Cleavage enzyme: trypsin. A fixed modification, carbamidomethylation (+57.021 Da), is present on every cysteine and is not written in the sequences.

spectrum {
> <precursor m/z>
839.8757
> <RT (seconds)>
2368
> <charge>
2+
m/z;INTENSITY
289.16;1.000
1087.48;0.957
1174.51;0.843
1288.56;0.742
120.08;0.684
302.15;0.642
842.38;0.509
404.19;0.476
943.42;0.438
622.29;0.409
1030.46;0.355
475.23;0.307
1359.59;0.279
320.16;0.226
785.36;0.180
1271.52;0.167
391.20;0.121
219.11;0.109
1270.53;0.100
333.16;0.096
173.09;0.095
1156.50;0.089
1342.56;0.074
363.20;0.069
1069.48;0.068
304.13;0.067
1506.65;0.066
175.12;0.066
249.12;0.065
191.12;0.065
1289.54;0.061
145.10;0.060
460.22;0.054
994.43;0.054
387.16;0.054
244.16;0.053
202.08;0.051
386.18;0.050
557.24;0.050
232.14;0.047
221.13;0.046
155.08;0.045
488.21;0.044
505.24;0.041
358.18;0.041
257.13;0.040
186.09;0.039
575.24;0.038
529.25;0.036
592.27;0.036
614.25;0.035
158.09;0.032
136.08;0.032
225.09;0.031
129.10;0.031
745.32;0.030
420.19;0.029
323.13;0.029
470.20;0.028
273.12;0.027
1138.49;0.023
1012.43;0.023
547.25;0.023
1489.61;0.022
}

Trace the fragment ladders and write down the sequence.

Taking the precursor at m/z 839.8757 with its charge of 2+, we get a neutral mass of 1677.737 Da.

y series, C-terminal residue first, counted from water plus a proton (19.018):
y1 175.12: +156.10 = R
y2 232.14: +57.02 = G
y3 289.16: +57.02 = G
y4 404.19: +115.03 = possibly D
y5 475.23: +71.04 = A
y6 622.29: +147.06 = F
y7 785.36: +163.07 = Y
y8 842.38: +57.02 = G
y9 943.42: +101.04 = T
y10 1030.46: +87.04 = S
y11 1087.48: +57.02 = G
y12 1174.51: +87.03 = S
y13 1288.56: +114.05 = N
y14 1359.59: +71.03 = A
y15 1506.65: +147.06 = F
Whole peptide (MH+) minus the last y ion: 172.09 = a mass that would fit A + T

b series, read from the N-terminus, starting from a proton (1.007):
b2 173.09: +172.08 = a mass that would fit A + T
b3 320.16: +147.07 = F
b4 391.20: +71.04 = A
b5 505.24: +114.04 = N
b6 592.27: +87.03 = S

The steps fix [gap 172.08]FANSGSTGYFA[gap 115.03]GGR, where a mass stands for residues that they leave open.

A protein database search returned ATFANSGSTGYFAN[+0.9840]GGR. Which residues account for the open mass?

172.08 Da is AT, whose residues add up to 172.085.
115.03 Da is N[+0.9840], whose residues add up to 115.027.
The peptide's calculated mass is 1677.738 Da.

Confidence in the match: 0.99
Fragment assignments:
ion	m/z
y1 +R	175.12
y2 +G	232.14
y3 +G	289.16
y4 +N[+0.9840]	404.19
y5 +A	475.23
y6 +F	622.29
y7 +Y	785.36
y8 +G	842.38
y9 +T	943.42
y10 +S	1030.46
y11 +G	1087.48
y12 +S	1174.51
y13 +N	1288.56
y14 +A	1359.59
y15 +F	1506.65
b2 +AT	173.09
b3 +F	320.16
b4 +A	391.20
b5 +N	505.24
b6 +S	592.27
y1-NH3	158.09
y4-H2O	386.18
y4-NH3	387.16
y12-H2O	1156.50
y13-H2O	1270.53
y13-NH3	1271.52
y14-NH3	1342.56
y15-NH3++	745.32
b2-H2O	155.08
b3-H2O	302.15
b5-NH3	488.21
b6-NH3	575.24
a2	145.10
a4	363.20
int. AN	186.09
int. FA-CO	191.12
int. NS	202.08
int. FA	219.11
int. TF-CO	221.13
int. TF	249.12
int. ANS	273.12
int. FAN	333.16
int. FANS	420.19
F immonium	120.08
Y immonium	136.08